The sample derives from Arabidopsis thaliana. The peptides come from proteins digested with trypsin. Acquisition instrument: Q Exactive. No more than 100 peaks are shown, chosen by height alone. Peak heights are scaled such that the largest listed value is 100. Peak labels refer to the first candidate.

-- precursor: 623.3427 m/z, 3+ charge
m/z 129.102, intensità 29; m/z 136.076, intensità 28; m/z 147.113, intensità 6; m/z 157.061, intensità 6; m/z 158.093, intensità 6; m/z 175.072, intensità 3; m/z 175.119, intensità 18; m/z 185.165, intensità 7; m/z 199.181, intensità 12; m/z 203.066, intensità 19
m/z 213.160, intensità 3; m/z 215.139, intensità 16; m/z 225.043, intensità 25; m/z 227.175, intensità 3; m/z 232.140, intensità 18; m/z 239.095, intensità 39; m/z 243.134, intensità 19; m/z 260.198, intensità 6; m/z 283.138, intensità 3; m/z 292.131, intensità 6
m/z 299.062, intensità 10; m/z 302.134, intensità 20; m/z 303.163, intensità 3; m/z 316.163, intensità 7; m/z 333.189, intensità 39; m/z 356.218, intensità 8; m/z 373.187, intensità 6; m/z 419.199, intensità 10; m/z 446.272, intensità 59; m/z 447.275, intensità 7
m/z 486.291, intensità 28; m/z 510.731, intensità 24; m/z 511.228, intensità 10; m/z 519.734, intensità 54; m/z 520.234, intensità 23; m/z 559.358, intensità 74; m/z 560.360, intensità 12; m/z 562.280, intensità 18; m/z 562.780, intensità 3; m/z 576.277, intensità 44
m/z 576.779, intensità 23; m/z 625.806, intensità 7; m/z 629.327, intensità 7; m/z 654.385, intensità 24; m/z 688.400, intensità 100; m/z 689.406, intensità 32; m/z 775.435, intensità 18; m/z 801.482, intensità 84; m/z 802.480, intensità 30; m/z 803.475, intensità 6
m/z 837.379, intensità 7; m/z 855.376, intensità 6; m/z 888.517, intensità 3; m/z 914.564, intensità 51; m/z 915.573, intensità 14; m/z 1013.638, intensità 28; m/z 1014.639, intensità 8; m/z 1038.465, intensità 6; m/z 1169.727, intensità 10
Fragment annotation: 136.076 immonium Y, 158.093 y1-NH3, 175.072 a2, 175.119 y1, 185.165 VL-CO internal, 199.181 LL-CO internal, 203.066 b2, 213.160 VL internal, 215.139 IT internal, 227.175 LL internal, 232.140 y2, 243.134 LE internal, 292.131 SFG internal, 302.134 b3, 316.163 y3-NH3, 333.189 y3, 356.218 LLE internal, 446.272 y4, 447.275 y4+i, 559.358 y5, 560.360 y5+i, 688.400 y6, 689.406 y6+i, 775.435 y14-NH3^2, 801.482 y7, 802.480 y7+i, 837.379 b8-H2O, 855.376 b8, 914.564 y8, 915.573 y8+i, 1013.638 y9, 1014.639 y9+i, 1169.727 y11
Matches:
#1 SDVYSFGVVLLELITGR [uncertain, 45%]
#2 SDVYSFGVVLLELLTGR [uncertain, 45%]
#3 SDVYSFGVVLLEILTGR [outside chance, 5%]
Observed mass: 1867.006 Da